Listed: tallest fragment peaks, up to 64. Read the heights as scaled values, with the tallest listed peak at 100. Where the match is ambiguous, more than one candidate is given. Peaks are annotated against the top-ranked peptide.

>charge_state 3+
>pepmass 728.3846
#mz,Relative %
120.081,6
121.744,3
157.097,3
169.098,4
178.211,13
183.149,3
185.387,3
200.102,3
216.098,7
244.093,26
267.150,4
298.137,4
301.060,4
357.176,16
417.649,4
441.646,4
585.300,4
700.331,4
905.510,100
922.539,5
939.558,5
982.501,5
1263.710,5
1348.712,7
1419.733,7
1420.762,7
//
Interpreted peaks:
- y8, 905.510
- y13, 1348.712
- y14 +A, 1419.733
- b2 +NE, 244.093
- b3 +L, 357.176
- a2, 216.098
- F immonium, 120.081
Putative peptide: NELLFFAGGESIPGFDTLKK, probability 90%
Calculated mass: 2182.1310 Da; Error: +0.4 ppm; Share of listed intensity explained: 65%; Bonds covered: 5 of 19; From protein: Poly [ADP-ribose] polymerase (LOC113495048, A0A7E5VMM1); Location: 179-198; Species: Trichoplusia ni; Observed mass: 2182.132 Da; Order not fixed by the main ion series: N1-E2, L4-F6, G8-I12, P13-K20

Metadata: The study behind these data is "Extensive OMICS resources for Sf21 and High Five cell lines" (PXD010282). The study covers Spodoptera frugiperda and Trichoplusia ni. Recorded for this sample: strain: High Five; material: cells; extract: tryptic peptides, high pH reversed-phase prefractionated; method: MaxQuant Andromeda peak list, HCD FTMS. Proteolysis: trypsin. Peaks come from MaxQuant's processed lists, in which most multiply charged fragments are given as 1+.